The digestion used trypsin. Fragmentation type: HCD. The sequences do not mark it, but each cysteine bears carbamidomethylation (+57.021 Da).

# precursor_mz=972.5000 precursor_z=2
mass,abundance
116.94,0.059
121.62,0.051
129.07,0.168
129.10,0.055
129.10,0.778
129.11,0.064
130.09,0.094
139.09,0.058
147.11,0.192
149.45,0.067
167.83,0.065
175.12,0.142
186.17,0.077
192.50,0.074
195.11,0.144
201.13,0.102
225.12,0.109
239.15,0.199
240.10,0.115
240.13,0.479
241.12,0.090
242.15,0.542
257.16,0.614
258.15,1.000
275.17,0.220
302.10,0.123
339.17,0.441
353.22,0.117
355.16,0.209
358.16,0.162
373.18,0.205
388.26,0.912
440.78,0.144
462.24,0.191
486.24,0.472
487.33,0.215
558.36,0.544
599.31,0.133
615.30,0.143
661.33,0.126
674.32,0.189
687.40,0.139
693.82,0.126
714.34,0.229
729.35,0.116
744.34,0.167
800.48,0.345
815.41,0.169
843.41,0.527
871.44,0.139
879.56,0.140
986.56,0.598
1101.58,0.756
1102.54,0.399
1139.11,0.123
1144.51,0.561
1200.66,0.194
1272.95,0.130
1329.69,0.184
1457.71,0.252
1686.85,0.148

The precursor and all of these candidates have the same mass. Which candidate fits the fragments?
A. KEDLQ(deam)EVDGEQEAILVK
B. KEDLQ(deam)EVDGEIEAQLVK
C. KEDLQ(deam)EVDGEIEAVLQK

Candidate C.

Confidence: 0.98
What each peak is: 258.15 b2; 388.26 y3; 129.10 y1-18; 1101.58 y10; 257.16 y2-18; 986.56 y9; 1144.51 b10; 558.36 y5; 242.15 internal-LQ; 843.41 b7; 240.13 b2-18; 800.48 y7; 275.17 y2; 487.33 y4; 355.16 b3-18; 373.18 b3; 1200.66 y11; 147.11 y1; 1329.69 y12; 744.34 b6; 358.16 internal-EDL; 1686.85 y15; 615.30 b5; 687.40 y6; 693.82 b12(2+); 302.10 internal-DGE; 729.35 b13(2+); 130.09 y1-17; 241.12 b2-17